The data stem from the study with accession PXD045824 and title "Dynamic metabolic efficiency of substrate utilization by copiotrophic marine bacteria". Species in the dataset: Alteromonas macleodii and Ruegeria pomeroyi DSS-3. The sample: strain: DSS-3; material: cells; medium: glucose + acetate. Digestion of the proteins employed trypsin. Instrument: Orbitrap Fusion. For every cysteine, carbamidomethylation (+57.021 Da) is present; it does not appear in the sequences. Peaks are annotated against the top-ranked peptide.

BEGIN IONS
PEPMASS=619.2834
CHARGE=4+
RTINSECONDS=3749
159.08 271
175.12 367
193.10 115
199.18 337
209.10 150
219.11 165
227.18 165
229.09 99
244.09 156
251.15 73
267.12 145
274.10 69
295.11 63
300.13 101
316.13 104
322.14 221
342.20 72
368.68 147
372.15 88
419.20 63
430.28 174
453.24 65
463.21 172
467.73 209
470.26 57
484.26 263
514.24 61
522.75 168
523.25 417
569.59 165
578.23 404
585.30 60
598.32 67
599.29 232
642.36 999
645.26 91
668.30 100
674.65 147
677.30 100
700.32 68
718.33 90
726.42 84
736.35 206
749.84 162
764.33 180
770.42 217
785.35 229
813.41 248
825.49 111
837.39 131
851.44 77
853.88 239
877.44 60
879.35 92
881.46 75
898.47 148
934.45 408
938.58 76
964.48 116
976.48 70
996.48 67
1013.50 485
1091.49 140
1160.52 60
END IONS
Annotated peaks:
  175.12 y1 +R
  484.26 y4 +TAH
  599.29 y5 +D
  736.35 y6 +H
  368.68 y6^2
  837.39 y7 +T
  419.20 y7^2
  934.45 y8 +P
  467.73 y8^2
  668.30 y12^2
  749.84 y13^2 +Y
  785.35 y14^2 +A
  853.88 y15^2 +H
  569.59 y15^3
  674.65 y18^3 +TTI
  718.33 y19^3 +M
  159.08 b2 +TG
  322.14 b3 +Y
  522.75 y9-H2O^2
  523.25 y9-NH3^2
  274.10 TGD internal
  453.24 TTIH internal
Candidate: TGYMTTIHAYTGDQPTHDTAHR (confidence 99%)
PTMs: none
Precursor error: -1.4 ppm
Backbone bonds with an ion: 13 of 21
Source protein: Glyceraldehyde-3-phosphate dehydrogenase (gap-1, Q5LVK0)
Protein positions: 171-192